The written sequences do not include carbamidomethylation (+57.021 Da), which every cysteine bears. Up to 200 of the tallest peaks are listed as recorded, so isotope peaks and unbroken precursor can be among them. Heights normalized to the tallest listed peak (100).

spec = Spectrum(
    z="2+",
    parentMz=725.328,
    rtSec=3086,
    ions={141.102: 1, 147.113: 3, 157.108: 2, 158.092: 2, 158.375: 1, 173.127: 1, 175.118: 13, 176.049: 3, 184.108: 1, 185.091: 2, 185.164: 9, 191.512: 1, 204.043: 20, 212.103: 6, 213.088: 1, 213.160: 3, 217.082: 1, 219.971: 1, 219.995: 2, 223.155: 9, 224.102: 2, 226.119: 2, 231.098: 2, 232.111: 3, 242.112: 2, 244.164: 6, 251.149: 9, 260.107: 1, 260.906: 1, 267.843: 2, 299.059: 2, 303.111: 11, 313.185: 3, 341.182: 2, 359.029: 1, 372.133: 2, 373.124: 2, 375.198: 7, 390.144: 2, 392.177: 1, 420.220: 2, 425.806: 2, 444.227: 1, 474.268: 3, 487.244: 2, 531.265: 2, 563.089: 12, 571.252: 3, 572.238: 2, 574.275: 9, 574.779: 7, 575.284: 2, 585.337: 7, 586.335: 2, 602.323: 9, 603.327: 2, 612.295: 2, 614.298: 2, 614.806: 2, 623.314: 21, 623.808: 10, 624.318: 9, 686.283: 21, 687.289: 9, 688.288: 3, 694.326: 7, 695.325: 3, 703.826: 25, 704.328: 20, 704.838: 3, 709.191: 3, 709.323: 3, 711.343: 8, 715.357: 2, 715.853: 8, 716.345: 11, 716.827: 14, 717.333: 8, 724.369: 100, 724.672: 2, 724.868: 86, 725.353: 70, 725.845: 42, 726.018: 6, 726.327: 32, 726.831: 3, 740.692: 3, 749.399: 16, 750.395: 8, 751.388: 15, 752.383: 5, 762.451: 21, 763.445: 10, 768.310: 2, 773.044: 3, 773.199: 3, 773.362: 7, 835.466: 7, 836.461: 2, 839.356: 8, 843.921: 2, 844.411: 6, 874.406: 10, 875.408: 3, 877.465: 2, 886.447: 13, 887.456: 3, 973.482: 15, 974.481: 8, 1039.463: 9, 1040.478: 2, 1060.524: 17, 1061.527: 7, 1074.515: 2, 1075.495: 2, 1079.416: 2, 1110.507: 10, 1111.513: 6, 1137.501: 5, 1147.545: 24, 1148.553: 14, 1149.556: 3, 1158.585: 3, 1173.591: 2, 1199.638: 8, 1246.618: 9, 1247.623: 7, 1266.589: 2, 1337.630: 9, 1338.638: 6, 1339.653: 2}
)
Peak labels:
- 1147.545: y10
- 204.043: b1
- 1060.524: y9
- 749.399: y6
- 973.482: y8
- 1148.553: y10 iso1
- 175.118: y1
- 886.447: y7
- 303.111: b2
- 574.275: y10++
- 602.323: y5
- 1246.618: y11
- 974.481: y8 iso1
- 375.198: y3
- 1061.527: y9 iso1
- 1247.623: y11 iso1
- 574.779: y10++ iso1
- 887.456: y7 iso1
- 176.049: a1
- 1149.556: y10 iso2
- 474.268: y4
- 390.144: b3
- 487.244: y8++
- 603.327: y5 iso1
- 372.133: b3-H2O
- 157.108: y1-H2O
- 575.284: y10++ iso2
- 158.092: y1-NH3
Putative peptide: [Carbamyl]-CVSSSHFQVAER 0.99
Elemental formula: C59H92N20O21S | Share of listed intensity explained: 22% | Backbone bonds with an ion: 10 of 11 | Organism: Homo sapiens

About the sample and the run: The sample is from Homo sapiens. Recorded for this sample: strain: NB4; material: cells; medium: RPMI-1640; method: label-free nanoLC-MS/MS, Q Exactive, Top10 HCD. Enzymatic digestion was performed using trypsin. Fragmented by HCD.